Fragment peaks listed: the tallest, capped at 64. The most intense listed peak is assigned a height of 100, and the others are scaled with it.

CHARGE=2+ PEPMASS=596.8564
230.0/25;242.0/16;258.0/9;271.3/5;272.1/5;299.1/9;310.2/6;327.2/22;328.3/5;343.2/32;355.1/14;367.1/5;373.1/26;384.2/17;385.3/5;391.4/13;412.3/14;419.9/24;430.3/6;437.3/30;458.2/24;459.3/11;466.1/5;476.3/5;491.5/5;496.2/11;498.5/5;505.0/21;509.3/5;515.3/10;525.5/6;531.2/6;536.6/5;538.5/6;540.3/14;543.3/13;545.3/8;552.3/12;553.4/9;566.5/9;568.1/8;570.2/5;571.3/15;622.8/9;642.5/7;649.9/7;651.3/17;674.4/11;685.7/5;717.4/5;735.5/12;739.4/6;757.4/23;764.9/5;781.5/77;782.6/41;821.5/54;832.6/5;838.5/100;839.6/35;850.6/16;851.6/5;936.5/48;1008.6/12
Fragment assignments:
343.2,y3 +PAR
458.2,y4 +D
571.3,y5 +I
781.5,y7 +PI
391.4,y7++
838.5,y8 +G
419.9,y8++
476.3,y9++ +L
1008.6,y10 +G
505.0,y10++
540.3,y11++ +A
242.0,b3 +LAG
355.1,b4 +L
412.3,b5 +G
509.3,b6 +P
735.5,b8 +II
850.6,b9 +D
717.4,b8-H2O
832.6,b9-H2O
327.2,a4
384.2,a5
782.6,y7 iso1
839.6,y8 iso1
851.6,b9 iso1
First choice: LAGLGPIIDPAR [possible, 50%]; or LAGLGPLIDPAR [possible, 50%]
Leucine and isoleucine cannot be told apart here.

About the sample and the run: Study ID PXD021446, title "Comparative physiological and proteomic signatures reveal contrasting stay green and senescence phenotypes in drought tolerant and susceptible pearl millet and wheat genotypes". Species listed for the study: Triticum aestivum and [Pennisetum] glaucum subsp. monodii. SDS/phenol protein extraction, SDS-PAGE pre-fractionation, in-gel trypsin digestion; 1 µg peptides on EASY-Spray C18 50 cm column, 90 min gradient, nESI-MS/MS on LTQ Orbitrap Elite, top-20 CID data-dependent acquisition; NSAF label-free quantification. Recorded for this sample: extract: total protein, SDS-PAGE pre-fractionated, in-gel tryptic digest. Proteolysis was carried out with trypsin. Instrument = LTQ Orbitrap Elite; fragmentation = CID. Low-resolution MS/MS; allow 0.5 m/z on fragment masses.